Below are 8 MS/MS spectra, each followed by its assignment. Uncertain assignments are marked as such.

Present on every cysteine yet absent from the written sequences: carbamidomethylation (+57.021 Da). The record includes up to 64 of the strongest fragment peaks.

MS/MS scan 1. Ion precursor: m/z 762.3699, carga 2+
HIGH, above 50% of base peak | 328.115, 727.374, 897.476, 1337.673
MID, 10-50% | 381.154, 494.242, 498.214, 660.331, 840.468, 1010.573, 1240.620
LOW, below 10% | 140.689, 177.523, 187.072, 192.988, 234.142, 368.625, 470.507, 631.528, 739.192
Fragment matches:
b2: 187.07
y2: 234.14
int(DPD): 328.12
int(GGHE): 381.15
y13-H2O^2: 660.33
y7: 727.37
y8: 840.47
y9: 897.48
y10: 1010.57
y12: 1240.62
y13: 1337.67
Suggested sequence: ADPDDLGIGGHELSK
ID confidence: confident
Explained intensity: 84%; Bond coverage: 7 of 14; Observed mass: 1522.725 Da; Cleavage: one end was not made by the enzyme; Stretches of unproven order: A1-D2, G9-L13, S14-K15

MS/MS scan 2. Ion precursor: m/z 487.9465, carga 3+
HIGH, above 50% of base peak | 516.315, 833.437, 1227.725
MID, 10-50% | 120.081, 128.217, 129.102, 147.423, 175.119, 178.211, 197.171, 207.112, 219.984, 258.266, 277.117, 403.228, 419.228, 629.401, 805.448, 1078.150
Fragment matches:
immonium F: 120.08
y1: 175.12
a2: 207.11
y3: 403.23
y4: 516.32
y5: 629.40
b7: 833.44
y10: 1227.73
Suggested sequence: SFTRPMLILLDR
ID confidence: probable
Explained intensity: 63%; Bond coverage: 5 of 11; Observed mass: 1460.818 Da; Cleavage: one end was not made by the enzyme; Stretches of unproven order: S1-F2, T3-L7, L10-D11

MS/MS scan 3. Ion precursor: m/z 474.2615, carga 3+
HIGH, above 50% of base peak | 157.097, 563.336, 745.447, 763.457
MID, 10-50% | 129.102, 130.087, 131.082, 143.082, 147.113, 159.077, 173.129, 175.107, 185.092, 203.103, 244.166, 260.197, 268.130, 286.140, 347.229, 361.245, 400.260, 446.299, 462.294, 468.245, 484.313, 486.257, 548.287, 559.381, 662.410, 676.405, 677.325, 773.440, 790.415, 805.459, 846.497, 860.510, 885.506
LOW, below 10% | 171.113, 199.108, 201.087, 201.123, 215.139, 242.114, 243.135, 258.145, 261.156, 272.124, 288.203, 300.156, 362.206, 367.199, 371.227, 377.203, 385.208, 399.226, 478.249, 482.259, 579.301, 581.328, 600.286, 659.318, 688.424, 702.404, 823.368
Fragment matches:
y1-H2O: 129.10
y1-NH3: 130.09
y1: 147.11
b2: 258.15
b3: 371.23
y3: 377.20
parent-NH3^3: 468.25
y4: 478.25
b4: 484.31
y5: 579.30
y7: 823.37
Suggested sequence: KELLIDETTTEK picked at isotope +1
ID confidence: probable
Explained intensity: 13%; Bond coverage: 8 of 11; Observed mass: 1419.763 Da (M+1 peak); Stretches of unproven order: K1-E2, D6-E7, T10-E11

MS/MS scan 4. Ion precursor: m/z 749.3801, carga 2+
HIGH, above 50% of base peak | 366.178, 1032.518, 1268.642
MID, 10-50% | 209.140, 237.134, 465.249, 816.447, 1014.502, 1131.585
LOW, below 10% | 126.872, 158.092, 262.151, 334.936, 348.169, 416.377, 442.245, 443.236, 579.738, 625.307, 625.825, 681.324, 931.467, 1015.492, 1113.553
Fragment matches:
b3-H2O: 348.17
b3: 366.18
y4: 442.25
b4: 465.25
b11^2: 625.31
y11-H2O^2: 625.83
b6: 681.32
y7: 816.45
y8: 931.47
y9-H2O: 1014.50
y9-NH3: 1015.49
y9: 1032.52
y10: 1131.59
y11: 1268.64
Suggested sequence: DLHVTDVQFGHTK picked at isotope +1
ID confidence: confident
Explained intensity: 86%; Bond coverage: 7 of 12; Observed mass: 1496.746 Da (M+1 peak); Stretches of unproven order: D1-L2, V7-F9, G10-H11, T12-K13

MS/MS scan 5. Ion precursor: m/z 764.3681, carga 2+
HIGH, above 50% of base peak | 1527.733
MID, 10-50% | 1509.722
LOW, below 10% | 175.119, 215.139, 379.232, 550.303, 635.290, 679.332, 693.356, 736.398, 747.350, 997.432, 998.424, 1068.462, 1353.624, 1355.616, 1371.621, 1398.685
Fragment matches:
y1: 175.12
a2: 215.14
y4: 550.30
y5: 679.33
y8-NH3: 997.43
y9-NH3: 1068.46
b12: 1353.62
y12: 1398.69
parent: 1527.73
Suggested sequence: ELSLAPSEELFDR + a sodium ion in place of a proton (+21.982 Da) (site open)
ID confidence: possible
Observed mass: 1526.722 Da

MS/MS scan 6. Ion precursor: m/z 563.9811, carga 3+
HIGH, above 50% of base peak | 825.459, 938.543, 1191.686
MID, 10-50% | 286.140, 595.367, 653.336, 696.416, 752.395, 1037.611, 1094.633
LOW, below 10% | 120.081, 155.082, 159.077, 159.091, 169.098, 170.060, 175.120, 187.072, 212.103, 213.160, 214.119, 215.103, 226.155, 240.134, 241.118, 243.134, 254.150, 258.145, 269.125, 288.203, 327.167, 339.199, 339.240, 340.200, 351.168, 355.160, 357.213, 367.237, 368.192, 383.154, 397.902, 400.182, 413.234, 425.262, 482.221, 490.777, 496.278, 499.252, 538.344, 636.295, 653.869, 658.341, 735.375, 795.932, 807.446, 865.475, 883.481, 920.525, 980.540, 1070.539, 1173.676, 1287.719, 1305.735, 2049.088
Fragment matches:
int(PG): 155.08
int(TG): 159.08
y1: 175.12
int(N(deam)A): 187.07
int(NP): 212.10
int(VI): 213.16
int(VN): 214.12
b2: 215.10
int(IE): 243.13
int(PGV): 254.15
a3: 258.15
int(NPG): 269.13
b3: 286.14
y2: 288.20
y6-NH3^2: 340.20
int(PGVI): 367.24
int(VNPG): 368.19
int(N(deam)AVN): 400.18
y7^2: 413.23
y3: 425.26
b5-NH3: 482.22
int(PGVIE): 496.28
b5: 499.25
y4: 538.34
y5: 595.37
b7-NH3: 636.30
y6: 696.42
b8-NH3: 735.38
b8: 752.40
y15^2: 795.93
y7-H2O: 807.45
y7: 825.46
b9: 865.48
y8-H2O: 920.53
y8: 938.54
y9: 1037.61
y10: 1094.63
y11-H2O: 1173.68
y11: 1191.69
y12-H2O: 1287.72
y12: 1305.74
Suggested sequence: VN(deam)AVNPGVIETGIHLR
ID confidence: confident
Explained intensity: 85%; Bond coverage: 15 of 15; Observed mass: 1688.921 Da; Stretches of unproven order: none

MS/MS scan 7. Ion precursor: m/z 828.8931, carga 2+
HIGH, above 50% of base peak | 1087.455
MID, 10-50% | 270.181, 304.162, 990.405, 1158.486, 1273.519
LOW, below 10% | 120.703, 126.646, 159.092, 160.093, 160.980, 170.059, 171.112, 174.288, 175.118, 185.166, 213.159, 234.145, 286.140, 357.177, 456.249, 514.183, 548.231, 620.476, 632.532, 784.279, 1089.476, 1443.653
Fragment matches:
int(GL): 171.11
y1: 175.12
a2: 185.17
b2: 213.16
b3: 270.18
int(GLD): 286.14
y2: 304.16
int(GLDA): 357.18
y4: 548.23
y8: 990.41
y9: 1087.46
y10: 1158.49
y11: 1273.52
Suggested sequence: LVGLDAPPTEDEDER picked at isotope +1
ID confidence: confident
Explained intensity: 78%; Bond coverage: 9 of 14; Observed mass: 1655.772 Da (M+1 peak); Stretches of unproven order: L1-V2, P8-D11, E12-D13

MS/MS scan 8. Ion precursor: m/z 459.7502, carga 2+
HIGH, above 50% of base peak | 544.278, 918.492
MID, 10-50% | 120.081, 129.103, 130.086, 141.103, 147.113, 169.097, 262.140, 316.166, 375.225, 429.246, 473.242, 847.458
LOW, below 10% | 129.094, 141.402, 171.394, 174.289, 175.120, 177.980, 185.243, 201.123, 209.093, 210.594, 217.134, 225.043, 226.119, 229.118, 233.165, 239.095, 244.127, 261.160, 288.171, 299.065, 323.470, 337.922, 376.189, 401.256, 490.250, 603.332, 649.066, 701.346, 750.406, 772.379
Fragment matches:
immonium F: 120.08
y1-H2O: 129.10
y1-NH3: 130.09
a2: 141.10
y1: 147.11
b2: 169.10
int(DL-CO): 201.12
int(DL): 229.12
int(IF-CO): 233.17
y2-H2O: 244.13
int(IF): 261.16
y2: 262.14
y3: 375.23
int(IFD): 376.19
a4: 401.26
b4: 429.25
y4: 490.25
b5: 544.28
y6: 750.41
b7: 772.38
parent: 918.49
Suggested sequence: PAIFDLDK
ID confidence: possible
Alternatives: PAFIDLDK, possible
Observed mass: 917.486 Da

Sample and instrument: Species in the dataset: Spodoptera frugiperda and Trichoplusia ni. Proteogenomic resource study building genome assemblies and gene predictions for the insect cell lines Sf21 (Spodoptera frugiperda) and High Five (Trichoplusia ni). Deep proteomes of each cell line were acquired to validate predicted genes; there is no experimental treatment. Peptides were produced with trypsin as the protease. These are deconvoluted peaks, so an ion of higher charge, the precursor included, can appear at its 1+ m/z.